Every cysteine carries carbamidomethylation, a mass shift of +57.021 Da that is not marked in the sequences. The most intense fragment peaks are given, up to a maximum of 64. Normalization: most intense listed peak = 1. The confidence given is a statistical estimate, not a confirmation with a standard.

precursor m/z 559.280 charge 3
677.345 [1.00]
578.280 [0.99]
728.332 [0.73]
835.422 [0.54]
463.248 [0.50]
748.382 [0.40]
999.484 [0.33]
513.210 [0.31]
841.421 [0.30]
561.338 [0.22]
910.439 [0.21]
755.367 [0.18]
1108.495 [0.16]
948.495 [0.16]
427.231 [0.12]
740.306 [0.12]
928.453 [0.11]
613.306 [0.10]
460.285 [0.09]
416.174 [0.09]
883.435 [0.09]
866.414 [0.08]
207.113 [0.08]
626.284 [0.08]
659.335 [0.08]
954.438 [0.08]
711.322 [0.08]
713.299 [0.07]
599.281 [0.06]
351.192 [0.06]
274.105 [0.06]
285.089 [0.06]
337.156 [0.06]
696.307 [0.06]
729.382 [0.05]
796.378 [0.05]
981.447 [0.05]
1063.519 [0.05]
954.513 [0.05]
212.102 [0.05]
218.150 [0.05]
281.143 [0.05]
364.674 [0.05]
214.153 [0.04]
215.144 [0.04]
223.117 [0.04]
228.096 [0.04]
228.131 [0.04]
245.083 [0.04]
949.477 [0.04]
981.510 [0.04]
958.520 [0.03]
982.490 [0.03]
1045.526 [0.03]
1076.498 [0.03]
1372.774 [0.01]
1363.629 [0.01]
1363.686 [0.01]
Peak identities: 218.150 [y2] | 463.248 [y5] | 578.280 [y6] | 677.345 [y7] | 748.382 [y8] | 835.422 [y9] | 948.495 [y10] | 1063.519 [y11] | 1363.629 [y13] | 427.231 [b4] | 613.306 [b5] | 728.332 [b6] | 364.674 [b6²⁺] | 841.421 [b7] | 928.453 [b8] | 999.484 [b9] | 659.335 [y7-H2O] | 1045.526 [y11-H2O] | 711.322 [b6-NH3] | 910.439 [b8-H2O] | 212.102 [int. PN] | 274.105 [int. DGT] | 513.210 [int. PNWD]
Candidate: KSPNWDLSAVDGTSAK
Probability correct: 0.99
Chemical formula: C72H114N20O26; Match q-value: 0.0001; Observed mass: 1674.818 Da

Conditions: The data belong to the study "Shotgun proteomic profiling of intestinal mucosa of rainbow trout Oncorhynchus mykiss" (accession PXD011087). The sample is from Oncorhynchus mykiss. The digest was prepared with trypsin. What were the spectra measured on? TripleTOF 5600.